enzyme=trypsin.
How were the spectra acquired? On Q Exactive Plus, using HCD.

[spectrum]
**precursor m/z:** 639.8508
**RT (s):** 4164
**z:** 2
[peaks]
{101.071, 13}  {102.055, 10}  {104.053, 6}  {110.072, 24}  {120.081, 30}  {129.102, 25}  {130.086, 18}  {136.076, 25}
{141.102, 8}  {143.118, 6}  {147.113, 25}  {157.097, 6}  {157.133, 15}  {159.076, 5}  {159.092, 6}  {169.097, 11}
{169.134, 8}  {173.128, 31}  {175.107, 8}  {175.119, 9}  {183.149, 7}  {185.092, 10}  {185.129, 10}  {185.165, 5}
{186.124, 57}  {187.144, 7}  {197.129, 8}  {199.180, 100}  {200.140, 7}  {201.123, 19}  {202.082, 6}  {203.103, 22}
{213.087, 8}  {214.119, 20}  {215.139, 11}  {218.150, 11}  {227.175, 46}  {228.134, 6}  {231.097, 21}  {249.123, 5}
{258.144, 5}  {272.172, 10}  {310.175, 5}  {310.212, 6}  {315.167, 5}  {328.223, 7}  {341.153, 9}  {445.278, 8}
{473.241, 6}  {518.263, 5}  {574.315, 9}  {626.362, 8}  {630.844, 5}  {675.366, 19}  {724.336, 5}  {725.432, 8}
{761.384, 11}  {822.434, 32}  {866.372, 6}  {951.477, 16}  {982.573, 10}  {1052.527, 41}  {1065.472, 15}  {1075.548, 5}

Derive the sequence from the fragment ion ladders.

The precursor at m/z 639.8508, charge 2+, has a neutral mass of 1277.687 Da.

Series: y; read from: C-terminus; start: water plus a proton (19.018):
y1 147.113: +128.095 = K
y2 218.150: +71.037 = A
y4 445.278: +227.128 = a gap that may be A + R, or L/I + N, or Q + V (this step gives no order)
y5 574.315: +129.037 = E
y6 675.366: +101.051 = T
y7 822.434: +147.068 = F
y8 951.477: +129.043 = E
y9 1052.527: +101.050 = T
Final y -> MH+: 226.17 = a gap consistent with L/I + L/I

Start at 1.007 (a proton) and follow the b series from the N-terminus:
b2 227.175: +226.168 = a gap consistent with L/I + L/I
b3 328.223: +101.048 = T

Result: [226.168]TEFTE[227.128]AK, incomplete where a mass is shown.

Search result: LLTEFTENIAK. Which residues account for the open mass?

Gap 226.168 -> LL (226.168)
Gap 227.128 -> NI (227.127)
Its calculated mass is 1277.687 Da, and the precursor gives 1277.687.

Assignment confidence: secure, 99%
Interpreted peaks:
147.113 → y1+
218.150 → y2+
445.278 → y4+
574.315 → y5+
675.366 → y6+
822.434 → y7+
951.477 → y8+
1052.527 → y9+
227.175 → b2+
328.223 → b3+
129.102 → y1-H2O+
130.086 → y1-NH3+
200.140 → y2-H2O+
201.123 → y2-NH3+
310.212 → b3-H2O+
199.180 → a2+
630.844 → precursor-H2O++
157.133 → internal IA-CO
185.129 → internal IA
187.144 → internal LT-CO
197.129 → internal LT-H2O
203.103 → internal TE-CO
213.087 → internal TE-H2O
215.139 → internal LT
228.134 → internal NI
231.097 → internal TE
249.123 → internal FT
102.055 → E immonium
120.081 → F immonium